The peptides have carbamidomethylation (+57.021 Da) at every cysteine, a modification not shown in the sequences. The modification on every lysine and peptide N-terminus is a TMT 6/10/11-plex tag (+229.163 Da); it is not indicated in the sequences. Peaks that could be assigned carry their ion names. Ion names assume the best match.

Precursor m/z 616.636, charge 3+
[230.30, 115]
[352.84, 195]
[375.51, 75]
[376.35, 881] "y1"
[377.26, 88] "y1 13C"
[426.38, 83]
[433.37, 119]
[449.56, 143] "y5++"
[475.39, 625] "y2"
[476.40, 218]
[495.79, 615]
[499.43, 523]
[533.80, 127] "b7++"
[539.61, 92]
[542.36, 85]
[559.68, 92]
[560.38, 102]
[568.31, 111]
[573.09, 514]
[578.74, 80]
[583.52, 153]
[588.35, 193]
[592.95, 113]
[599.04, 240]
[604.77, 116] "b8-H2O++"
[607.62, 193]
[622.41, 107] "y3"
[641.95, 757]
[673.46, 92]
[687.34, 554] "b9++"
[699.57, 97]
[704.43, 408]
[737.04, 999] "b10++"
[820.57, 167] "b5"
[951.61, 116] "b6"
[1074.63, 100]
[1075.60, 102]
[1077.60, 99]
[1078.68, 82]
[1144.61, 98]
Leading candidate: AMDCLMDCFVK
Confidence in the match: 99%
Modified residues: only the fixed ones | Chemical formula: C73[13C]8H132N16[15N]2O22S4 | Calculated mass: 1846.8856 Da | Share of listed intensity explained: 41% | From protein: Protein HGH1 (HGH1, P48362) | Residues: 158-168 | Organism: Saccharomyces cerevisiae

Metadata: The sample was prepared from Saccharomyces cerevisiae. Conditions of this sample: run type: fraction series; method: TMT 2-plex, multinotch SPS-MS3, Orbitrap Fusion; fraction: super-fraction 8. Fragment m/z values are accurate only to about 0.5.